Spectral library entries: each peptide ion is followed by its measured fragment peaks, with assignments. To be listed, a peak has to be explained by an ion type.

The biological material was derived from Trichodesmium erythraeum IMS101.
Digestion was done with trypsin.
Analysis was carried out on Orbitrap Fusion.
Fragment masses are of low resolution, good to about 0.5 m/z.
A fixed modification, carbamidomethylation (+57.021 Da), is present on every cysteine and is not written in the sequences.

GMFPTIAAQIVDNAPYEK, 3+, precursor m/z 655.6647
161.15=15 a2,
189.14=12 b2,
258.18=9 y2-H2O,
276.18=12 y2,
439.26=10 y3,
536.29=100 y4,
537.27=39 y4 M+1,
607.31=22 y5,
608.35=11 y5 M+1,
721.34=26 y6,
722.34=14 y6 M+1,
819.37=8 y7-NH3,
836.38=53 y7,
837.37=34 y7 M+1,
935.40=41 y8,
936.43=28 y8 M+1,
1048.47=16 y9
Chance of being right: 99%

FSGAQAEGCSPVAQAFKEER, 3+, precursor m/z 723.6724
207.14=24 a2,
274.12=50 b3-H2O,
292.14=21 b3,
304.20=27 y2,
335.19=23 a4,
433.24=24 y3,
561.31=23 y4,
588.29=55 y10++,
631.28=28 y11++,
708.39=32 y5,
740.33=38 y13++,
779.39=60 y6,
780.44=31 y6 M+1,
804.39=18 y14++,
805.33=20 b16++,
840.36=38 y15++,
895.40=18 y16-NH3++ or y16-H2O++,
907.47=46 y7,
908.47=28 y7 M+1,
978.47=77 y8,
979.49=59 y8 M+1,
1174.60=100 y10,
1261.59=41 y11,
1262.62=32 y11 M+1
Chance of being right: 99%

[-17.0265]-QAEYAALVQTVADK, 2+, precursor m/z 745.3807
136.09=100 immonium Y,
147.18=8 y1,
183.07=10 b2,
262.16=16 y2,
284.22=10 a3,
312.13=35 b3,
333.17=34 y3,
432.25=24 y4,
447.16=34 a4,
457.17=9 b4-H2O,
475.15=88 b4,
476.18=17 b4 M+1,
533.27=34 y5,
546.24=96 b5,
547.19=20 b5 M+1,
617.24=40 b6,
618.28=14 b6 M+1,
643.33=10 y6-H2O,
644.31=22 y6-NH3,
661.34=30 y6,
760.36=69 y7,
761.43=26 y7 M+1,
873.47=50 y8,
874.43=20 y8 M+1,
944.52=55 y9,
945.54=23 y9 M+1,
1015.54=28 y10,
1016.54=16 y10 M+1
Chance of being right: 99%

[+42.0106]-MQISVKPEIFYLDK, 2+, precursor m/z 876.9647
136.09=29 immonium Y,
174.04=33 b1,
262.13=46 y2,
302.09=100 b2,
375.17=24 y3,
415.17=37 b3,
484.17=40 b4-H2O,
538.25=28 y4,
583.22=26 b5-H2O,
685.34=31 y5,
798.37=23 y6,
1024.50=51 y8,
1152.56=30 y9
Chance of being right: 99%